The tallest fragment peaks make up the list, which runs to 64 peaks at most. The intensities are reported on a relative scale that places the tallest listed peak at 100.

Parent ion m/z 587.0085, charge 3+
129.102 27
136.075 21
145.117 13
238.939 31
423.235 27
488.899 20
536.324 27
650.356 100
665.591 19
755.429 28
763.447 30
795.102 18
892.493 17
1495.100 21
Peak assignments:
423.24	y3
536.32	y4
650.36	y5
763.45	y6
755.43	b7
Sequence: LKGVLEDIQLNLFTR
Probability correct: 90%
Other candidates: none found
Modified residues: none; Formula: C80H135N21O23; Theoretical neutral mass: 1758.0040 Da; Precursor error: -0.2 ppm; Explained intensity: 53%; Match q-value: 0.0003; Observed mass: 1758.004 Da; Stretches of unproven order: L1-D7, I8-Q9, F13-R15

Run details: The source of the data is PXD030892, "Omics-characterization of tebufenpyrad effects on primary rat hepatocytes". The sample was obtained from Rattus norvegicus. The study examines how the pesticide and mitochondrial complex I inhibitor tebufenpyrad affects liver cells using proteomics. Primary rat hepatocytes were exposed for 24 hours to tebufenpyrad or a DMSO solvent control in triplicate, and both cell lysates and culture media (secretome) were analysed. Sample details: treatment: vehicle (DMSO); dose: 0 µM (1% DMSO); time: 24 h. The proteins had been digested by trypsin. Analysis was carried out on Q Exactive.